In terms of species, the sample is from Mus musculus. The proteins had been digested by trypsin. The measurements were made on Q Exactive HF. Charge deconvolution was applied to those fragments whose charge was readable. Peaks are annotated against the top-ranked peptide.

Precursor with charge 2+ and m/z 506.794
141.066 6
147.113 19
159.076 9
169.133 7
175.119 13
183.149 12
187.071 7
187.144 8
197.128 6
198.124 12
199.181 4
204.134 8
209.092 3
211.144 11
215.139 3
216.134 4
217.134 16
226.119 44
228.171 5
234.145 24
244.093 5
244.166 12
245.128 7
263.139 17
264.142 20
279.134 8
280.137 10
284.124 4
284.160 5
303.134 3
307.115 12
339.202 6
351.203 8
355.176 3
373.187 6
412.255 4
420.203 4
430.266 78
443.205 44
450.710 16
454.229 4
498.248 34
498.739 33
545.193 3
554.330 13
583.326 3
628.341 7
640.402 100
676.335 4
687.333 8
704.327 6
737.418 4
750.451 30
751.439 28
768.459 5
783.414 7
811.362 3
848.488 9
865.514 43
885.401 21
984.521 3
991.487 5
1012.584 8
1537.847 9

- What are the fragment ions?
  147.11 = y1 +K | 234.15 = y2 +S | 430.27 = y4 +PV | 640.40 = y6 +PI | 768.46 = y7 +Q | 865.51 = y8 +P | 245.13 = b2 +FP | 373.19 = b3 +Q | 583.33 = b5 +PI | 216.13 = y2-H2O | 412.26 = y4-H2O | 750.45 = y7-H2O | 751.44 = y7-NH3 | 848.49 = y8-NH3 | 355.18 = b3-H2O | 217.13 = a2 | 1012.58 = precursor | 169.13 = PV-CO internal | 183.15 = PI-CO internal | 197.13 = PV internal | 198.12 = PQ-CO internal | 211.14 = PI internal | 226.12 = PQ internal | 284.16 = PVS internal | 339.20 = QPI internal

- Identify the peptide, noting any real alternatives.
  FPQPIPVSK
Confidence in the match: 99%
Runners-up: none

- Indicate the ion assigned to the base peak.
  Peak at m/z 640.402, assigned y6: the last 6 residues (PIPVSK), charge 1+.